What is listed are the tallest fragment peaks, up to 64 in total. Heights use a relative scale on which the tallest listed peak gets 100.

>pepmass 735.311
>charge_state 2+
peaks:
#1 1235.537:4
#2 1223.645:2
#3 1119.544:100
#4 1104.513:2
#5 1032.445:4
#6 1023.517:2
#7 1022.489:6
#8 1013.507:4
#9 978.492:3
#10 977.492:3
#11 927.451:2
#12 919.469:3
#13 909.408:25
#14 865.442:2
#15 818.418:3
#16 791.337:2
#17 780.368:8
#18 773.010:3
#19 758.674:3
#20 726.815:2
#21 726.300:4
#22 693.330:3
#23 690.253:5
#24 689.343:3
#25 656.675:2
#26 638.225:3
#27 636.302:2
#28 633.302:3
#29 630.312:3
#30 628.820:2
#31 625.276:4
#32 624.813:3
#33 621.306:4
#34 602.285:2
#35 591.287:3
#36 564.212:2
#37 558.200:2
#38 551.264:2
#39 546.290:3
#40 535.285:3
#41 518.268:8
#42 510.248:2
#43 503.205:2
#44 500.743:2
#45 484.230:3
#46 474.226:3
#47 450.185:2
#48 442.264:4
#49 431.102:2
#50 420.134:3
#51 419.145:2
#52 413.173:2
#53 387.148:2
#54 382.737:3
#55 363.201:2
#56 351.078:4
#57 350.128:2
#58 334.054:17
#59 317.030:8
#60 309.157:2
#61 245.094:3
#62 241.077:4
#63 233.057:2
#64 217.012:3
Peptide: C(cys)QPIEFDATGNR (prob. 85%); other (prob. 15%)
PTMs: cysteinylation on C1; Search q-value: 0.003; From protein: Integrin alpha-V (ITGAV, P06756); Taxon: Homo sapiens; Neutral mass: 1468.607 Da; Order not fixed by the main ion series: C1-Q2, A8-R12
Ion assignments: 334.054 -> b2-NH3, 351.078 -> b2, 420.134 -> a3, 431.102 -> b3-NH3, 518.268 -> y5, 551.264 -> y10-H2O++, 602.285 -> PIEFD internal, 633.302 -> y6, 690.253 -> b5, 726.300 -> precursor-H2O++, 780.368 -> y7, 909.408 -> y8, 1022.489 -> y9, 1119.544 -> y10

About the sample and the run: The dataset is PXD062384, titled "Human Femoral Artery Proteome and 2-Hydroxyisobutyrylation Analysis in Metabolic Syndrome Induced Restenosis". Species sampled: Homo sapiens. Digest: trypsin. Mass spectrometer: timsTOF Pro. Where isotope peaks gave a fragment's charge, it was converted to its singly charged m/z.